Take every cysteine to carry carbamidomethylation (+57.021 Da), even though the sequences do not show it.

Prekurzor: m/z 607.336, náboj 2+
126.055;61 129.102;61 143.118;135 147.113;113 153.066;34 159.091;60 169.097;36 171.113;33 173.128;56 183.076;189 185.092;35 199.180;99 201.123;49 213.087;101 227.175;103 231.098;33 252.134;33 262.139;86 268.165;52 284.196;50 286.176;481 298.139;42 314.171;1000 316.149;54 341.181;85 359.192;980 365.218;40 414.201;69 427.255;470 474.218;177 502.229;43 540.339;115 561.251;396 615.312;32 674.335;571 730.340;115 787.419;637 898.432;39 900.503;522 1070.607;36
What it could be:
1. [Acetyl]-TGLLLLSDPDK (confidence 99%)
Modified residues: acetylation on the N-terminus | Formula: C54H92N12O19 | Calculated monoisotopic mass: 1212.6602 Da | Matched intensity: 91% | Protein match: Inter-alpha-trypsin inhibitor heavy chain H4 (ITIH4, Q14624) | Protein's organism: Homo sapiens
Fragment ions: 129.10 y1-H2O | 143.12 int. GL-CO | 147.11 y1 | 171.11 int. GL | 173.13 int. LS-CO | 183.08 b2-H2O | 185.09 int. DP-CO | 199.18 int. LL-CO | 201.12 int. LS | 213.09 int. DP | 227.18 int. LL | 262.14 y2 | 284.20 int. GLL | 286.18 a3 | 298.14 int. LSD-H2O | 314.17 b3 | 316.15 int. LSD | 341.18 y3-H2O | 359.19 y3 | 427.26 b4 | 474.22 y4 | 540.34 b5 | 561.25 y5 | 674.34 y6 | 787.42 y7 | 900.50 y8 | 1070.61 y10

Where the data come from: The sample was prepared from Homo sapiens. Sample conditions: extract: depleted plasma, basic reversed-phase peptide fraction; fraction: 2. enzyme=trypsin. Fragmentation by HCD.